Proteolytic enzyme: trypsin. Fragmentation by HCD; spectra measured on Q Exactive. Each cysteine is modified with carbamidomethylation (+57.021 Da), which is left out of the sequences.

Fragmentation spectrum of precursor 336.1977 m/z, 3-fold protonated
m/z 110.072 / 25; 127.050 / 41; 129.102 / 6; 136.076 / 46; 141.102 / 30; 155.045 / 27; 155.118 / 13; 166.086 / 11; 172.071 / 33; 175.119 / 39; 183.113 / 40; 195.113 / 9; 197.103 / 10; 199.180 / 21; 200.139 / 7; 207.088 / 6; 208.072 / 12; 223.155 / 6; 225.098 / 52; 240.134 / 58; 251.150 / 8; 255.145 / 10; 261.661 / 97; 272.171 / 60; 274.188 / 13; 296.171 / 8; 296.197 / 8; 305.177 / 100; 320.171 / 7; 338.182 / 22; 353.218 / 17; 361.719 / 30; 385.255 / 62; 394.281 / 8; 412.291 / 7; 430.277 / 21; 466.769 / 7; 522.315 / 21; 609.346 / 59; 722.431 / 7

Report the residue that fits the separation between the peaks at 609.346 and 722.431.
The gap comes to 113.085. The residue that fits is leucine or isoleucine (L/I), residue mass 113.084.

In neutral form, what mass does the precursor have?
1005.571 Da, the result of (m/z minus 1.00728) times 3.

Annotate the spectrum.
ion	m/z
y1 +R	175.12
y2 +P	272.17
y3 +L	385.26
y4 +H	522.32
y4++	261.66
y5 +S	609.35
y5++	305.18
y6 +I	722.43
y6++	361.72
b2 +GN	172.07
y2-NH3	255.15
y5-H2O++	296.17
y8-NH3++	466.77
b2-NH3	155.05
internal-SH-CO	197.10
internal-SH-H2O	207.09
internal-HL-CO	223.16
internal-SH	225.10
internal-HL	251.15
internal-ISH-H2O	320.17
internal-ISH	338.18
imm. H	110.07

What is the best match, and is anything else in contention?
GNIISHLPR
Confidence: very high, 99%